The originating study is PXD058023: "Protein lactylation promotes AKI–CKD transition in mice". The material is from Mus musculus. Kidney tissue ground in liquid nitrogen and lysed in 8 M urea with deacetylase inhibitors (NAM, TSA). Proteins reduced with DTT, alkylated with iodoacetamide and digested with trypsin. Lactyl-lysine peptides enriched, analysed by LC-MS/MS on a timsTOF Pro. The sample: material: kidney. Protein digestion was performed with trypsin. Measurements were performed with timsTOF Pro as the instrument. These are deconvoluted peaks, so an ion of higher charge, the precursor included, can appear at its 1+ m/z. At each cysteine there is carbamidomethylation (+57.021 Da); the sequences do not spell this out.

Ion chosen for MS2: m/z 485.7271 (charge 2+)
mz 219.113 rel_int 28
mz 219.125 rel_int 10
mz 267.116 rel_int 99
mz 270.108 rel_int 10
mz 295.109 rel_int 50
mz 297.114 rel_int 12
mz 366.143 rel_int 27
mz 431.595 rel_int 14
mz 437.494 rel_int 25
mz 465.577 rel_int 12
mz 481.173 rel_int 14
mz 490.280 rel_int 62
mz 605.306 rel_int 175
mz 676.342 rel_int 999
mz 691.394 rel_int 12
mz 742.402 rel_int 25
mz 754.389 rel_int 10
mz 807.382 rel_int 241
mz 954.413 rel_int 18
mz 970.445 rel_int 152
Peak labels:
  267.116 a2+
  295.109 b2+
  366.143 b3+
  481.173 b4+
  490.280 y4+
  605.306 y5+
  676.342 y6+
  807.382 y7+
  970.445 precursor+
Peptide: YMADMIAR - near certain, 99%
Modified residues: none; Formula: C41H67N11O12S2; Precursor mass error: -1.6 ppm; Matched intensity: 91%; Bonds covered: 4 of 7; From protein: Carboxymethylenebutenolidase homolog (Cmbl, Q8R1G2); Protein positions: 61-68; Organism: Mus musculus; Observed mass: 969.440 Da